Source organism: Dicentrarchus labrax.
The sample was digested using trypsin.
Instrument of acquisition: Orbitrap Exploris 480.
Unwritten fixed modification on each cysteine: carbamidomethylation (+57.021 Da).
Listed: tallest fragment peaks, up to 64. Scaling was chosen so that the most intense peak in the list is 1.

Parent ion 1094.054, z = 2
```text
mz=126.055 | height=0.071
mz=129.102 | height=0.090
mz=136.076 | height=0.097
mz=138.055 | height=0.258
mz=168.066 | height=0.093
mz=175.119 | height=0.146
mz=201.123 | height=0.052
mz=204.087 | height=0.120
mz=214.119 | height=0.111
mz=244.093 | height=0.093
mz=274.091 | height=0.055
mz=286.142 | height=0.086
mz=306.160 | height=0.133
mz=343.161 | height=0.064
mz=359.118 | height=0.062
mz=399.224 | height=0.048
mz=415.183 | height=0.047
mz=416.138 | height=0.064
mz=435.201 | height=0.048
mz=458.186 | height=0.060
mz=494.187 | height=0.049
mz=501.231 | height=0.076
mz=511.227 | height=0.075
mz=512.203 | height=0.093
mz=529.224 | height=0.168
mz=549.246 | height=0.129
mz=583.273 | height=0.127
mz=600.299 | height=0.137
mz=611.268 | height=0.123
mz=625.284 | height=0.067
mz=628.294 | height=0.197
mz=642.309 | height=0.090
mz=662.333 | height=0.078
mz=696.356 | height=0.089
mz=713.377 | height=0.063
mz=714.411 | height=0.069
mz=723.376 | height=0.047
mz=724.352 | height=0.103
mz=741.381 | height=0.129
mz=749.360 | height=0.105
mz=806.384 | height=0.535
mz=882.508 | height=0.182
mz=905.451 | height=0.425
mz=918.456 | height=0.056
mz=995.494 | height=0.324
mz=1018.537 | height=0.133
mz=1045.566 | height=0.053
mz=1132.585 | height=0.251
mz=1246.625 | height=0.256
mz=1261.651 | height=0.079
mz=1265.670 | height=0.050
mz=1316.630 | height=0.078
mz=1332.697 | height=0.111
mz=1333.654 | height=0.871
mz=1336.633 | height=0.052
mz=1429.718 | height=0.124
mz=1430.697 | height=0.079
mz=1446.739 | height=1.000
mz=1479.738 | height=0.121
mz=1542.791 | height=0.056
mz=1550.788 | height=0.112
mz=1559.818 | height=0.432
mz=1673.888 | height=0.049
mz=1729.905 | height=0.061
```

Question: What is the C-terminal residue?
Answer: R = arginine.

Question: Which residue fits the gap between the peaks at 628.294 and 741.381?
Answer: Difference 113.087, in line with leucine or isoleucine (L/I) (residue mass 113.084).

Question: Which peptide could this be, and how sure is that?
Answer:
1. VNEDGLILSNNIVGSLNEMR: 99%

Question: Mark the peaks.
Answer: [(175.119, "y1+"), (201.123, "internal LS"), (214.119, "b2+"), (244.093, "internal NE"), (286.142, "internal DGL"), (306.160, "y2+"), (343.161, "b3+"), (359.118, "internal NED"), (399.224, "internal DGLI"), (415.183, "internal EDGL"), (416.138, "internal NEDG"), (435.201, "y3+"), (458.186, "b4+"), (549.246, "y4+"), (600.299, "a6+"), (611.268, "b6-NH3+"), (628.294, "b6+"), (662.333, "y5+"), (723.376, "b7-H2O+"), (724.352, "b7-NH3+"), (741.381, "b7+"), (749.360, "y6+"), (806.384, "y7+"), (905.451, "y8+"), (1018.537, "y9+"), (1132.585, "y10+"), (1246.625, "y11+"), (1316.630, "y12-NH3+"), (1333.654, "y12+"), (1429.718, "y13-NH3+"), (1446.739, "y13+"), (1542.791, "y14-NH3+"), (1559.818, "y14+")]

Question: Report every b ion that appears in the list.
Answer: b2, b3, b4, b6 and b7.